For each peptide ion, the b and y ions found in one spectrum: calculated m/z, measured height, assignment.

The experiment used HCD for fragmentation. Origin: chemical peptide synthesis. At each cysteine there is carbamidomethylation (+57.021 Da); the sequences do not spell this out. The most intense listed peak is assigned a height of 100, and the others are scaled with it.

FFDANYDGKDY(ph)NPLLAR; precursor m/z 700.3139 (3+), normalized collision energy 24
246.156;2 [y2]
285.192;4 [y5²⁺]
295.144;12 [b2]
359.240;3 [y3]
410.171;8 [b3]
481.208;2 [b4]
569.377;8 [y5]
595.251;1 [b5]
613.800;8 [y10²⁺]
671.314;9 [y11²⁺]
683.420;2 [y6]
708.761;1 [b11²⁺]
752.845;10 [y12²⁺]
758.314;1 [b6]
765.782;2 [b12²⁺]
809.867;17 [y13²⁺]
845.385;20 [y14²⁺]
873.341;1 [b7]
902.899;100 [y15²⁺]
926.450;1 [y7]
976.433;20 [y16²⁺]
1041.476;2 [y8]

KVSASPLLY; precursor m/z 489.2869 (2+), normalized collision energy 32
182.081;87 [y1]
228.171;2 [b2]
285.666;7 [b6²⁺]
295.165;37 [y2]
315.203;3 [b3]
386.240;4 [b4]
473.272;30 [b5]
505.302;3 [y4]
570.325;13 [b6]
683.409;100 [b7]
796.493;25 [b8]

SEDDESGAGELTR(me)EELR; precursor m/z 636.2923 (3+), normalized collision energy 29
175.119;2 [y1]
217.082;34 [b2]
288.203;4 [y2]
332.109;9 [b3]
447.136;5 [b4]
465.772;2 [y7²⁺]
558.804;10 [y9²⁺]
594.323;7 [y10²⁺]
622.833;34 [y11²⁺]
666.349;65 [y12²⁺]
730.871;29 [y13²⁺]
788.384;32 [y14²⁺]
845.898;100 [y15²⁺]
910.419;3 [y16²⁺]